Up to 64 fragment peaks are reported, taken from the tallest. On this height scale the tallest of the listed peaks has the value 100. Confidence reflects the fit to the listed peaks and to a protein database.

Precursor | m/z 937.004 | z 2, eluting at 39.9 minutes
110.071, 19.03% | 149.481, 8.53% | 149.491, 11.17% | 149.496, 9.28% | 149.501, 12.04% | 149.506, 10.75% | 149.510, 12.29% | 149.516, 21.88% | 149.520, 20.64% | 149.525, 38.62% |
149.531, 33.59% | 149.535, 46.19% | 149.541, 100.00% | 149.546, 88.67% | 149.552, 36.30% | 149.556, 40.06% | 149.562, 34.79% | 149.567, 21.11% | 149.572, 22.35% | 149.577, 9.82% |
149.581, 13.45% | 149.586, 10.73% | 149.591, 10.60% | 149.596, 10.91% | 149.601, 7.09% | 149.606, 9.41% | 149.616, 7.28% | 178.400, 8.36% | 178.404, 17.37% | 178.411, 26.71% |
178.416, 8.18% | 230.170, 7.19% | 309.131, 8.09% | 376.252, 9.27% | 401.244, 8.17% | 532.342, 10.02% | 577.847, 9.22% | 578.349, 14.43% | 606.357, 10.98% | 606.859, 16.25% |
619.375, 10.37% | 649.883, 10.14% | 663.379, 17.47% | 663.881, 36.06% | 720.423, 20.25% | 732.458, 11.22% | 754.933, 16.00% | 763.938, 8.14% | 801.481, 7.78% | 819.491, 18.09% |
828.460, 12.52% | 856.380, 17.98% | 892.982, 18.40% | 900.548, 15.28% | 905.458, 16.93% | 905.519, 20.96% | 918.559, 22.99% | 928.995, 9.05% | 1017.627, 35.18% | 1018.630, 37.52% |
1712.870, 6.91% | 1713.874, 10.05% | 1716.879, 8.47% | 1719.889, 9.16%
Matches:
1. [TMTpro]-AGVSISVVHGNLSEEA	high
Molecular formula: C74[13C]7H134N20[15N]2O28
Intensity explained: 22%
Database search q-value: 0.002
From protein: Oxygen-dependent coproporphyrinogen-III oxidase, mitochondrial (CPOX, P36551)
Measured neutral mass: 1871.993 Da
Cleavage: one end was not made by the enzyme
Order not fixed by the main ion series: G2-V3, L12-A16
Assigned peaks:
110.071 → imm. H
376.252 → b1
532.342 → b3
577.847 → b9 2+
606.357 → b10 2+
606.859 → b10 2+ isotope
619.375 → b4
663.379 → b11 2+
732.458 → b5
801.481 → b6-H2O
819.491 → b6
856.380 → y8
900.548 → b7-H2O
918.559 → b7
1017.627 → b8
1018.630 → b8 isotope

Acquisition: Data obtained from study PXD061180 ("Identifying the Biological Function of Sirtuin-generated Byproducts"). The sample was obtained from Homo sapiens. Conditions of this sample: strain: HCT116; material: cell lysate; extract: soluble fraction after 48-58 °C heat gradient; multiplexed treatments: water control, O-acetyl-ADP-ribose, ADP-ribose, nicotinamide, NAD, AMP (1 mM each). Digestion protease: trypsin. Acquisition: HCD on Orbitrap Fusion Lumos.